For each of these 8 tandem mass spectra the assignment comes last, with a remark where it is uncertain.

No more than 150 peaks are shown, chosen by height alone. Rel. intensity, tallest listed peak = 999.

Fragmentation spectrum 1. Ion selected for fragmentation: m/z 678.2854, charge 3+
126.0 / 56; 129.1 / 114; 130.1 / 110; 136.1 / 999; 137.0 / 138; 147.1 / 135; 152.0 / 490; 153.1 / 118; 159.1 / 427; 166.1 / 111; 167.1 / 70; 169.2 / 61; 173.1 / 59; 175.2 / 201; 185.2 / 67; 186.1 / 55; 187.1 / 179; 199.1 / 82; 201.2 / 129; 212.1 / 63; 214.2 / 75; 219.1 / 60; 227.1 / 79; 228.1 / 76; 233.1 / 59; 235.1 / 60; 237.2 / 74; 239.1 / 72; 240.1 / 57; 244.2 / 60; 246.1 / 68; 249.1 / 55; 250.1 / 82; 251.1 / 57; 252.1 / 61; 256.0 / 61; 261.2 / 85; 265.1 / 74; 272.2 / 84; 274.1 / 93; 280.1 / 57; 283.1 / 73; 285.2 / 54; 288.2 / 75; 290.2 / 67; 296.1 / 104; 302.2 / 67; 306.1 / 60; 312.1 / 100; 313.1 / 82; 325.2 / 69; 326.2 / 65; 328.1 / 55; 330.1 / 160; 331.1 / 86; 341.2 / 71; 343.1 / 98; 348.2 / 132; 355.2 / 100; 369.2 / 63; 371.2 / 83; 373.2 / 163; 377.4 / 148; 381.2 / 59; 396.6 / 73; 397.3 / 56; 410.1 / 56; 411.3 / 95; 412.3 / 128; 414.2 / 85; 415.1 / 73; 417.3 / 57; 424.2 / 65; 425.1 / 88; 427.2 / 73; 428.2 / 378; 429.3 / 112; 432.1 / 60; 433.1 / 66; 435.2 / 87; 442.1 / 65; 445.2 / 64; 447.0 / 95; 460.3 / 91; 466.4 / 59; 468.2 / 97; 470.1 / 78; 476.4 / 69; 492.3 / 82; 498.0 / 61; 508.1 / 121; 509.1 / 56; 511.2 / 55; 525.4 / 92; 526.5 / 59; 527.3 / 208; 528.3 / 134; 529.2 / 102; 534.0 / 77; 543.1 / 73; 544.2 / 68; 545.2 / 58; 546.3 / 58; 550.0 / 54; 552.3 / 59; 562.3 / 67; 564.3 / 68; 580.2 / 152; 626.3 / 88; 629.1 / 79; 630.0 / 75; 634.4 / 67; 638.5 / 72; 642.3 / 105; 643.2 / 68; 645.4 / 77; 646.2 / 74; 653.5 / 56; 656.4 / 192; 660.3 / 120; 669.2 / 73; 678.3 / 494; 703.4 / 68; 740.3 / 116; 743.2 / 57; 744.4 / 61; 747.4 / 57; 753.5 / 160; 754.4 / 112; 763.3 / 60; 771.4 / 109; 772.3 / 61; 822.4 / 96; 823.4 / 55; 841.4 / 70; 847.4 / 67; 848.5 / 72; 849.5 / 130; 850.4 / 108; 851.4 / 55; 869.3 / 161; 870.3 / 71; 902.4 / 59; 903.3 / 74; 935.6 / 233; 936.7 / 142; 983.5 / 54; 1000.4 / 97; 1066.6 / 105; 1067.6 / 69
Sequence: RGS(+79.97)MNNEMLS(+79.97)PEVGPVR, 0.99
Modified residues: phosphorylation on S3 and phosphorylation on S10; Mass error: +1.7 ppm; Observed mass: 2031.834 Da
Labelled peaks: {"175.2": "y1", "274.1": "y2", "371.2": "y3", "428.2": "y4", "527.3": "y5", "656.4": "y6", "753.5": "y7", "377.4": "y7++", "214.2": "b2", "381.2": "b3", "626.3": "b5", "740.3": "b6", "869.3": "b7", "435.2": "b7++", "1000.4": "b8", "822.4": "y8-H3PO4", "1066.6": "y10-H3PO4", "414.2": "b4-H3PO4", "642.3": "b6-H3PO4", "771.4": "b7-H3PO4", "129.1": "a1", "429.3": "y4 isotope", "772.3": "b7-H3PO4 isotope", "823.4": "y8-H3PO4 isotope", "870.3": "b7 isotope", "1067.6": "y10-H3PO4 isotope"}

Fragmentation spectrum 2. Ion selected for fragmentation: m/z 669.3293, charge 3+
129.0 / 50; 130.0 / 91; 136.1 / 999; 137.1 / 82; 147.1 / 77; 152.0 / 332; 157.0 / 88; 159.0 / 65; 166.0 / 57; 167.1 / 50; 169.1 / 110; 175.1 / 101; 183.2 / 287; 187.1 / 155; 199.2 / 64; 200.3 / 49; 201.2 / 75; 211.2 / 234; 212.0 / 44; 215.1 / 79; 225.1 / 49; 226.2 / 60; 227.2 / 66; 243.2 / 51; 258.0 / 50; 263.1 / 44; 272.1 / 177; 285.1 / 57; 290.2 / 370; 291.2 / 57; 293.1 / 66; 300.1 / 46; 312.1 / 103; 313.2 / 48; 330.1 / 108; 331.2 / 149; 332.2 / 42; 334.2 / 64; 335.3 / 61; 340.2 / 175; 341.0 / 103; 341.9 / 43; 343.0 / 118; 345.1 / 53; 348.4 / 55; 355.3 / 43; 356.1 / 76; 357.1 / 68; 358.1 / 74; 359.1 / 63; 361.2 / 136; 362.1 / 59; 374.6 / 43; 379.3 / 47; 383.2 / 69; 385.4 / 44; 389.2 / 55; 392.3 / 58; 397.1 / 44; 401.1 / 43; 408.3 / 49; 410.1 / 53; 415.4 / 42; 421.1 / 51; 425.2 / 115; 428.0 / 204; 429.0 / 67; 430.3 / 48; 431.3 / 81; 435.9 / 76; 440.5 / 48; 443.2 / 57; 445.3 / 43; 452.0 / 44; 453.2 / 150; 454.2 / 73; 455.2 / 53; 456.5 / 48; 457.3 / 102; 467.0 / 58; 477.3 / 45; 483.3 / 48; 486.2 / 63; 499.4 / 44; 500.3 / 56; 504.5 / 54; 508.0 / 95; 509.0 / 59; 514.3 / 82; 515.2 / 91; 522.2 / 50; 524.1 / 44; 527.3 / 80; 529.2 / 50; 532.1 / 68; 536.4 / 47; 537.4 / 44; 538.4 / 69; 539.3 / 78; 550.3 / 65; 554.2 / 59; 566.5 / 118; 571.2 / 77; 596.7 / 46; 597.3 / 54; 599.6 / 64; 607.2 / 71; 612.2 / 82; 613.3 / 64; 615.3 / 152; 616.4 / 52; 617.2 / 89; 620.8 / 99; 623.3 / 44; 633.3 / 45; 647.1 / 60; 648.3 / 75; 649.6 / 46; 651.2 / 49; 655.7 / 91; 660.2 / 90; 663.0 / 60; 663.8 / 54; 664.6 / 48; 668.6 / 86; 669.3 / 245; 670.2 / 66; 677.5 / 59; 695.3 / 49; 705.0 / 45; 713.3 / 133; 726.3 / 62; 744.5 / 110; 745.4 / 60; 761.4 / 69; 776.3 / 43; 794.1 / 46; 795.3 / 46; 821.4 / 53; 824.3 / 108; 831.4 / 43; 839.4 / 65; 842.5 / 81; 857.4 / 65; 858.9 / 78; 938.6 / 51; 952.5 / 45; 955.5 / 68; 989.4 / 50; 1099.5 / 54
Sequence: SSDVPLPLELLETGGS(+79.97)PSK, 0.98
Modified residues: phosphorylation on S16; Mass error: +0.2 ppm; Observed mass: 2004.966 Da
Labelled peaks: {"331.2": "y3", "612.2": "y6", "713.3": "y7", "842.5": "y8", "955.5": "y9", "175.1": "b2", "290.2": "b3", "389.2": "b4", "486.2": "b5", "130.0": "y1-NH3", "457.3": "y5-H3PO4", "514.3": "y6-H3PO4", "615.3": "y7-H3PO4", "744.5": "y8-H3PO4", "824.3": "y8-H2O", "157.0": "b2-H2O", "272.1": "b3-H2O", "361.2": "a4", "655.7": "y12++ or y13-H3PO4++", "616.4": "y7-H3PO4 isotope", "745.4": "y8-H3PO4 isotope"}

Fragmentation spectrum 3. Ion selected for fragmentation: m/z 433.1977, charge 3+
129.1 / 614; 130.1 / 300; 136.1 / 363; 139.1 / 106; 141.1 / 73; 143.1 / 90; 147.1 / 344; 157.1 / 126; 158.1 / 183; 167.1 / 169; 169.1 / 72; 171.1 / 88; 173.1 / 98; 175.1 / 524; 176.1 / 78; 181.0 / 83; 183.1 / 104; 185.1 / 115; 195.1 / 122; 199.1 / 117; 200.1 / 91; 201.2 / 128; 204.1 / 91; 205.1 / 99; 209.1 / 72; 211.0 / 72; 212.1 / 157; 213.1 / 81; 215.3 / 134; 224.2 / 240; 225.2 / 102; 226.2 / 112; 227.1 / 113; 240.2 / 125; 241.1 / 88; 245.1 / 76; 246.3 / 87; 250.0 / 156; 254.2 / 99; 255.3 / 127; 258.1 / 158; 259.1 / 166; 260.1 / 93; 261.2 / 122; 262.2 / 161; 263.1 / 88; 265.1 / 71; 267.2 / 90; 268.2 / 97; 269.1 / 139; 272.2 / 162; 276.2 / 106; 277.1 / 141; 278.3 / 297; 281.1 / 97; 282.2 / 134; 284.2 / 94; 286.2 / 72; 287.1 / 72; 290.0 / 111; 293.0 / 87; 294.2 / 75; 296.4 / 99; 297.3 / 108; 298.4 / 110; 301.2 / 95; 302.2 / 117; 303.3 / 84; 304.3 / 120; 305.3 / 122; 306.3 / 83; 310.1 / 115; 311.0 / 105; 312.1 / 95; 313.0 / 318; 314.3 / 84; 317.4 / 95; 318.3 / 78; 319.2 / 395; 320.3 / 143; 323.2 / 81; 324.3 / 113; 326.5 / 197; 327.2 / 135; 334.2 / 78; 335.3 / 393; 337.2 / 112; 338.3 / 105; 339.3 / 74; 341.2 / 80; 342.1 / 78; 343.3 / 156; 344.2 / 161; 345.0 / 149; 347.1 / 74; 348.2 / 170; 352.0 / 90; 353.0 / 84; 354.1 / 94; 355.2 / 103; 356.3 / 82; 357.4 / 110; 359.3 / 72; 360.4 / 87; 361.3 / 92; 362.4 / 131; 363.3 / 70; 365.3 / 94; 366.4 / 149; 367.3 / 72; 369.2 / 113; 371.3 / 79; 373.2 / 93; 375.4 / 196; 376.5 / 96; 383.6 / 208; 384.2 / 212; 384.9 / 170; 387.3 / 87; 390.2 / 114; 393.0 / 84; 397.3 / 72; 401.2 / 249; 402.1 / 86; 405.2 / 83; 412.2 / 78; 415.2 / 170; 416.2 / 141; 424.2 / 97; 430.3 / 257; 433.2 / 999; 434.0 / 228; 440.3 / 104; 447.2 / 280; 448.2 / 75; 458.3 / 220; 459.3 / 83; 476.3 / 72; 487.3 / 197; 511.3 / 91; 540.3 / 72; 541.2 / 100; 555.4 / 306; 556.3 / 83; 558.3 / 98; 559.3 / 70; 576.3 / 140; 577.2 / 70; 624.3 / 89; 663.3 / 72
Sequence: IKESPS(+79.97)EQGSR, 0.65; or IKES(+79.97)PSEQGSR, 0.35
These differ only in where the modification sits.
Observed mass: 1296.571 Da
Labelled peaks, assuming the first: {"175.1": "y1", "262.2": "y2", "319.2": "y3", "447.2": "y4", "576.3": "y5", "371.3": "b3", "458.3": "b4", "555.4": "b5", "278.3": "b5++", "313.0": "b6-H3PO4++", "343.3": "a3", "448.2": "y4 isotope", "459.3": "b4 isotope", "556.3": "b5 isotope", "577.2": "y5 isotope"}

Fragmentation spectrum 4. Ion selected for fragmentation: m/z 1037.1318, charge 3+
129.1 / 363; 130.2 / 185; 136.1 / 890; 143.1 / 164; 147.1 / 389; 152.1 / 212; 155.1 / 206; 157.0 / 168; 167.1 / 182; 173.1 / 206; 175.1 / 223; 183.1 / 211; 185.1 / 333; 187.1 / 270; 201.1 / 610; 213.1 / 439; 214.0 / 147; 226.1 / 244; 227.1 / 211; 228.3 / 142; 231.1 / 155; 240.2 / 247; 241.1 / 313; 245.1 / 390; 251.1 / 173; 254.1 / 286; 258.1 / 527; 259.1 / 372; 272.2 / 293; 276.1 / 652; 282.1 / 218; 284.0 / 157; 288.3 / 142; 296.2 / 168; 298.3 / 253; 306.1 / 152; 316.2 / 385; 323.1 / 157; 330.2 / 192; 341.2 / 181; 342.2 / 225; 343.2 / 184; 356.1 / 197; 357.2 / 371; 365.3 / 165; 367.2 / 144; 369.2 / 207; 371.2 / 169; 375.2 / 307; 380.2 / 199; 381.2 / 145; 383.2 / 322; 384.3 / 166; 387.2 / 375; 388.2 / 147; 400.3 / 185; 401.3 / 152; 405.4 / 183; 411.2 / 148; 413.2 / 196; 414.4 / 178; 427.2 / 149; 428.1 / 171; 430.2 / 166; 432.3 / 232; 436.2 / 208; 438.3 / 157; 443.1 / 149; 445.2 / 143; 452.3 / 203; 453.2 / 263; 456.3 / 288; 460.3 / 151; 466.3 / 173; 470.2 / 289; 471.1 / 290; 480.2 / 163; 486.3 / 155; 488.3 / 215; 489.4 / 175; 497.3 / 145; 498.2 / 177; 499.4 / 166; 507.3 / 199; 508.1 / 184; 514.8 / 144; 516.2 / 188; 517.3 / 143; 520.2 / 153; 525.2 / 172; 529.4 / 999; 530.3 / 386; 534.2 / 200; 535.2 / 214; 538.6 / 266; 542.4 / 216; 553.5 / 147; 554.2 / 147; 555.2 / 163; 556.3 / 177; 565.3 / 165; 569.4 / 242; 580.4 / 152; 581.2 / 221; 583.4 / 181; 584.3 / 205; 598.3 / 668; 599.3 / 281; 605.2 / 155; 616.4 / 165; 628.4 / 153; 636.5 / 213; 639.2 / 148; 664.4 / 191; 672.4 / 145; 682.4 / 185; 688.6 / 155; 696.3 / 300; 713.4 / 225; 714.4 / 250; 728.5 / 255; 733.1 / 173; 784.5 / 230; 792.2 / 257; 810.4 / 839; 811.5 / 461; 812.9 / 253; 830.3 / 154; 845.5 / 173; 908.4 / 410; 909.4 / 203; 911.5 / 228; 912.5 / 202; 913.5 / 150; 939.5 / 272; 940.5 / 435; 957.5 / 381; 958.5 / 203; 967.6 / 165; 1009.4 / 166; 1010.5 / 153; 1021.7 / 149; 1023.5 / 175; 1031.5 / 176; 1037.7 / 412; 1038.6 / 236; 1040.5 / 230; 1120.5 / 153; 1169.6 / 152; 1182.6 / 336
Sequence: no confident match
Observed mass: 3108.374 Da

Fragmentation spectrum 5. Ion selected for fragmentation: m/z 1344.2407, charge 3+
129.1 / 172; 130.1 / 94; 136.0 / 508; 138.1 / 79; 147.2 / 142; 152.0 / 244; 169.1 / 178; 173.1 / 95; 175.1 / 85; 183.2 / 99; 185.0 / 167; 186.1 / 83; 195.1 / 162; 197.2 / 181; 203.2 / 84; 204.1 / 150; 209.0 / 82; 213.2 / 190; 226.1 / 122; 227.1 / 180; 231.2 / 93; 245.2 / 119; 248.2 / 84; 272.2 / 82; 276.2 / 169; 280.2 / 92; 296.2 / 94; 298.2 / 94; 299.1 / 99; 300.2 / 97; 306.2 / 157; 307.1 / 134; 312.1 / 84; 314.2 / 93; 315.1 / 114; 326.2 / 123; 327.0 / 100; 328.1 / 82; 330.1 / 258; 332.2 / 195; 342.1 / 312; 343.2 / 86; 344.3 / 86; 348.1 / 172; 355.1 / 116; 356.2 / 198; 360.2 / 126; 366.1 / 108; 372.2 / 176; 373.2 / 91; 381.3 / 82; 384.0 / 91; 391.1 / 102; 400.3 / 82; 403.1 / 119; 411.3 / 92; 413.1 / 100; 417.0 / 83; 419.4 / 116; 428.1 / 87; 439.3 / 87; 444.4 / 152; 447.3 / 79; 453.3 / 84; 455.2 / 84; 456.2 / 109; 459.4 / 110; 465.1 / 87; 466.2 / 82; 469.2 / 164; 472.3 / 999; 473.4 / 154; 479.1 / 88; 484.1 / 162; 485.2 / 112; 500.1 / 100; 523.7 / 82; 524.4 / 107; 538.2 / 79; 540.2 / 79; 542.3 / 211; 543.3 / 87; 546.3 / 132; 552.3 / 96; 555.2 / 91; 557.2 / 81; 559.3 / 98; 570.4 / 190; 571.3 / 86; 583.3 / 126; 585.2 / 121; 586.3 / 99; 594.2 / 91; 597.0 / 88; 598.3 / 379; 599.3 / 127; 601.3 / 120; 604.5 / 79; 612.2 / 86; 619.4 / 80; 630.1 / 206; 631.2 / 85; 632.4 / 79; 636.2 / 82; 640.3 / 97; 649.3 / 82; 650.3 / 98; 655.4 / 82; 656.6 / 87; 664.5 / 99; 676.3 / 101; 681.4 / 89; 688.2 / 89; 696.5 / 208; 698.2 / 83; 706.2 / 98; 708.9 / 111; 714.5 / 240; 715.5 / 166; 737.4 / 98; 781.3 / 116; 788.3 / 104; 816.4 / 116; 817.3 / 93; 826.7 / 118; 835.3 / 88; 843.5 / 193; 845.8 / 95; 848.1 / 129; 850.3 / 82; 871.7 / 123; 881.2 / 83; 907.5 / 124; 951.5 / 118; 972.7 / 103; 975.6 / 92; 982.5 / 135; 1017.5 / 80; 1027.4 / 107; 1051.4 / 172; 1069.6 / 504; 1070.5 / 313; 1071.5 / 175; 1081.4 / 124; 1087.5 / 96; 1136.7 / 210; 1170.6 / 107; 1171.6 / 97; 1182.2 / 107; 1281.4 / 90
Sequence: ETEVSKGSAES(+79.97)PDEGITTTEGEGECEQTPEELEPVEK, 0.40; or ETEVSKGS(+79.97)AESPDEGITTTEGEGECEQTPEELEPVEK, 0.30; or ETEVS(+79.97)KGSAESPDEGITTTEGEGECEQTPEELEPVEK, 0.05
These differ only in where the modification sits.
Observed mass: 4029.700 Da
Labelled peaks, assuming the first: {"147.2": "y1", "276.2": "y2", "472.3": "y4", "601.3": "y5", "714.5": "y6", "843.5": "y7", "1069.6": "y9", "1170.6": "y10", "231.2": "b2", "360.2": "b3", "459.4": "b4", "546.3": "b5", "342.1": "b3-H2O", "1087.5": "b11-H3PO4", "203.2": "a2", "332.2": "a3", "473.4": "y4 isotope", "1070.5": "y9 isotope", "1171.6": "y10 isotope"}

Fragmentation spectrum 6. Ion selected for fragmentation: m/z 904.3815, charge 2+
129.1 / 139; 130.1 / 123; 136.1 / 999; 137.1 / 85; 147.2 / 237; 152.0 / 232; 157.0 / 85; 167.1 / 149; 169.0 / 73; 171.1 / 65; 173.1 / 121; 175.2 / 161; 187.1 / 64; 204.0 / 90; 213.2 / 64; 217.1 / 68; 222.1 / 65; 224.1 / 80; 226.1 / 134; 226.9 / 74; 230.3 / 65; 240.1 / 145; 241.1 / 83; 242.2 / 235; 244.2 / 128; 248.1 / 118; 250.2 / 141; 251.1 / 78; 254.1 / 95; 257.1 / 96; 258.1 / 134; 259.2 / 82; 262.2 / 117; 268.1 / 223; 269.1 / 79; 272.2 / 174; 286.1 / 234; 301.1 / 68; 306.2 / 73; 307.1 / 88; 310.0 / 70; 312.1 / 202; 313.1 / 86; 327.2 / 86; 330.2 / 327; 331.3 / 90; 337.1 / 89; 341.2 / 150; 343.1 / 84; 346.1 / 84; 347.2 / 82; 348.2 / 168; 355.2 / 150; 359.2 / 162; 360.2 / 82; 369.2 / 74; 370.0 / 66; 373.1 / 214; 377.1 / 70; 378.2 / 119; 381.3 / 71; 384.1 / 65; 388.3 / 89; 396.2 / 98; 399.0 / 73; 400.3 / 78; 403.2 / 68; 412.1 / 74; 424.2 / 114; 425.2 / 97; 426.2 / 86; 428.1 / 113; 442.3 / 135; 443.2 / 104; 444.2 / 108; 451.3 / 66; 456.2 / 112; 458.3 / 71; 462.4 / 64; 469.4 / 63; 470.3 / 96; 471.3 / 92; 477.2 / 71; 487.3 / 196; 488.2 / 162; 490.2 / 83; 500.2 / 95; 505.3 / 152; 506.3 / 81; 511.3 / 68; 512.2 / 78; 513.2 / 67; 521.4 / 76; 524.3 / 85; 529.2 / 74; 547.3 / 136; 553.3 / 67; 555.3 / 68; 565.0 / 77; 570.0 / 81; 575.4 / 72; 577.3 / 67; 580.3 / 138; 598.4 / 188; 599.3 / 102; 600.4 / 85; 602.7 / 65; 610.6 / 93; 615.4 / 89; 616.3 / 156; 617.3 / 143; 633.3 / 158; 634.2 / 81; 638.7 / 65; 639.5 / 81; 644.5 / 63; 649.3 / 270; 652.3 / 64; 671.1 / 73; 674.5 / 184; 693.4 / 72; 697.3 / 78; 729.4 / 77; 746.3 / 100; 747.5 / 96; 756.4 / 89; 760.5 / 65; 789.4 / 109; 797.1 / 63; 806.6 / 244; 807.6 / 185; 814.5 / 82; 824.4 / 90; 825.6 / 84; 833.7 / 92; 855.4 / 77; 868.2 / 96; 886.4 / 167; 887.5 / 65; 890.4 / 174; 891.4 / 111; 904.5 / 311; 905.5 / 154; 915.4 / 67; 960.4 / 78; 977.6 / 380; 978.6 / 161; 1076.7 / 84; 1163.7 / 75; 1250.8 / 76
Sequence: ST(+79.97)DSSSSVSGSLQQETK, 0.40; or S(+79.97)TDSSSSVSGSLQQETK, 0.30; or STDS(+79.97)SSSVSGSLQQETK, 0.15; or STDSSS(+79.97)SVSGSLQQETK, 0.10
These differ only in where the modification sits.
Observed mass: 1806.748 Da
Labelled peaks, assuming the first: {"147.2": "y1", "248.1": "y2", "377.1": "y3", "505.3": "y4", "633.3": "y5", "746.3": "y6", "890.4": "y8", "977.6": "y9", "1076.7": "y10", "1163.7": "y11", "1250.8": "y12", "384.1": "b3", "129.1": "y1-H2O", "230.3": "y2-H2O", "616.3": "y5-NH3", "729.4": "y6-NH3", "960.4": "y9-NH3", "171.1": "b2-H3PO4", "286.1": "b3-H3PO4", "373.1": "b4-H3PO4", "547.3": "b6-H3PO4", "891.4": "y8 isotope", "978.6": "y9 isotope"}

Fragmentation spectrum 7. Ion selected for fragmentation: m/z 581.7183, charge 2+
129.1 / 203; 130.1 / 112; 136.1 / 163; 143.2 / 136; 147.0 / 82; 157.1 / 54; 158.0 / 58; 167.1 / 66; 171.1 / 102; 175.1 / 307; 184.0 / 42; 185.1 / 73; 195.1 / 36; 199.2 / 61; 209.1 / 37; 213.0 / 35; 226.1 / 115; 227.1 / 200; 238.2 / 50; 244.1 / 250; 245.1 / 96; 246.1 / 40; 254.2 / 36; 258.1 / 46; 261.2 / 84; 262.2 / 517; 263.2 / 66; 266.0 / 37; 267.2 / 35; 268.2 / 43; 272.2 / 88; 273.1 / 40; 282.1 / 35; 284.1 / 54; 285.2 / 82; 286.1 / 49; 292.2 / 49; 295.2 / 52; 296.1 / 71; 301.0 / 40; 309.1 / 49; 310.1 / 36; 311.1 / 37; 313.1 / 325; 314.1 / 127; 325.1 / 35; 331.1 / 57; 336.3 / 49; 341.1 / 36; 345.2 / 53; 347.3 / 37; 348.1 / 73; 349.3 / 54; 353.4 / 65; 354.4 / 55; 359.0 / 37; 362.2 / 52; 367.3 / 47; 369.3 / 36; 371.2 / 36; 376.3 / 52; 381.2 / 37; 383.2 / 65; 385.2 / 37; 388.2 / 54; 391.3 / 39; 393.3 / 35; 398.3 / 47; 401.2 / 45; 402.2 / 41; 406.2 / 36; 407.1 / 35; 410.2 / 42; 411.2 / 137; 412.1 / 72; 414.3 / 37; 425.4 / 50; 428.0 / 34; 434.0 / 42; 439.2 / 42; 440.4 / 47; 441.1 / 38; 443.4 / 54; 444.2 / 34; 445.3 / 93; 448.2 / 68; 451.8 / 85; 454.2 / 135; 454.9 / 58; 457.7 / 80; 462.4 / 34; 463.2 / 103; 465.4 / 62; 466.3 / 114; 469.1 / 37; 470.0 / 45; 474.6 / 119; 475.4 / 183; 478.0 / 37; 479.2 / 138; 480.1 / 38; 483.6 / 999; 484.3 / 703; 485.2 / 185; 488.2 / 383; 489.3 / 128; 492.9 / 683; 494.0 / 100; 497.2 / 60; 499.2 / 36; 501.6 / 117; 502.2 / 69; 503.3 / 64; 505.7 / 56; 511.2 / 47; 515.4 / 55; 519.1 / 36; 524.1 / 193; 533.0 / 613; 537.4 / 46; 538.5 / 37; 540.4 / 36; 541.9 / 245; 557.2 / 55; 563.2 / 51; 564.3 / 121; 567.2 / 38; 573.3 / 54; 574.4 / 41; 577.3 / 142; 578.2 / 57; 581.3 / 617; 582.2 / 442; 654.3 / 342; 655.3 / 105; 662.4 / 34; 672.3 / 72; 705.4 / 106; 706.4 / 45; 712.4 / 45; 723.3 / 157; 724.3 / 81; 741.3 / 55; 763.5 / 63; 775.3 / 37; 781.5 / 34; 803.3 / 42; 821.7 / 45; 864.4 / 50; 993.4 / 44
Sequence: SRS(+79.97)PS(+79.97)PESR, 0.99
Modified residues: phosphorylation on S3 and phosphorylation on S5; Mass error: +0.3 ppm; Observed mass: 1161.422 Da
Labelled peaks: {"175.1": "y1", "262.2": "y2", "488.2": "y4", "655.3": "y5", "244.1": "b2", "411.2": "b3", "557.2": "y5-H3PO4", "654.3": "y6-H3PO4", "226.1": "b2-H2O", "227.1": "b2-NH3", "313.1": "b3-H3PO4", "410.2": "b4-H3PO4", "577.3": "b5-H3PO4", "803.3": "b7-H3PO4", "383.2": "a3", "533.0": "precursor-H3PO4++", "489.3": "y4 isotope", "578.2": "b5-H3PO4 isotope"}

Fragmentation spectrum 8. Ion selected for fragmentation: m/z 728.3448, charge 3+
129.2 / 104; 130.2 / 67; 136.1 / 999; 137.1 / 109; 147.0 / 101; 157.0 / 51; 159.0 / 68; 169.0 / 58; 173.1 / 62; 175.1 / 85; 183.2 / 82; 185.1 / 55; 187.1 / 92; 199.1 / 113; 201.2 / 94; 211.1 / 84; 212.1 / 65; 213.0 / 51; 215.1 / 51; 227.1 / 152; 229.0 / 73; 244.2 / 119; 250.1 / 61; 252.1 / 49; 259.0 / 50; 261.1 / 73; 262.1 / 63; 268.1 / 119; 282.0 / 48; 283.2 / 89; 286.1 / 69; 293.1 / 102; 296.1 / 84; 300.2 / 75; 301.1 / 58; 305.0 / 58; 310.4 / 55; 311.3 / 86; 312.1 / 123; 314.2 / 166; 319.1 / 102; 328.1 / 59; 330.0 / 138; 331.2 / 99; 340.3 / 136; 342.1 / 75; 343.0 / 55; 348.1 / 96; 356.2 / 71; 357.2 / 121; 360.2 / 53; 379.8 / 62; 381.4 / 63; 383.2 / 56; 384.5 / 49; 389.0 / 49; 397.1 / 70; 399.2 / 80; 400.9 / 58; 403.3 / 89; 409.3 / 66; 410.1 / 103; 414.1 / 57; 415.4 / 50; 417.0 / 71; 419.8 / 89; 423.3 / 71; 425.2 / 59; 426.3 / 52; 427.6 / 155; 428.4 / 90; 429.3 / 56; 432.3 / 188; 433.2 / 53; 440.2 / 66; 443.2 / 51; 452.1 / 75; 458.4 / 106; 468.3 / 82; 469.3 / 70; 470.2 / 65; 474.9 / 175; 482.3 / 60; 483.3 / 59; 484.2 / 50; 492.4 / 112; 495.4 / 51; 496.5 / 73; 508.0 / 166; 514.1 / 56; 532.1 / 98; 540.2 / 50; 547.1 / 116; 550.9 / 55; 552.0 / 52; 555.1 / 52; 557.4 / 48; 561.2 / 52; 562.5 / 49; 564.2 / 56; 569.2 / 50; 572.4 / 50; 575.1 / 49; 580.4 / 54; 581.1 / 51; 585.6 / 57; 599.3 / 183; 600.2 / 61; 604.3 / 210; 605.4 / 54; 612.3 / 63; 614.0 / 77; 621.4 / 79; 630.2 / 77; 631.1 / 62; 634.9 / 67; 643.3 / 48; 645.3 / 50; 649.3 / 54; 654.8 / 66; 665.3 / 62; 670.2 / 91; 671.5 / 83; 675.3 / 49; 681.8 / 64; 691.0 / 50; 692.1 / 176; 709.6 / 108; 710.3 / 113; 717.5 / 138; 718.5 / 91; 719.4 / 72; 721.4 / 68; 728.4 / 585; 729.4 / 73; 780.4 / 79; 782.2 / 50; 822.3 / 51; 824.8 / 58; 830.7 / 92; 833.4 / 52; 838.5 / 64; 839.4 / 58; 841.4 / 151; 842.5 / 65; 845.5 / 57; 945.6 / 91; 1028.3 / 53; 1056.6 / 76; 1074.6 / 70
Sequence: SSSS(+79.97)PELQTLQDILGDLGDK, 0.50; or SSS(+79.97)SPELQTLQDILGDLGDK, 0.30; or SSSSPELQT(+79.97)LQDILGDLGDK, 0.05
These differ only in where the modification sits.
Observed mass: 2182.013 Da
Labelled peaks, assuming the first: {"319.1": "y3", "432.3": "y4", "604.3": "y6", "717.5": "y7", "830.7": "y8", "945.6": "y9", "175.1": "b2", "129.2": "y1-H2O", "670.2": "b7-H3PO4", "147.0": "y1 or a2", "244.2": "y2-H2O or b3-H2O", "433.2": "y4 isotope", "605.4": "y6 isotope"}

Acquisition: The sample under study is from Mus musculus. Run on Orbitrap Fusion Lumos. Expect fragment mass errors of up to 0.5 m/z.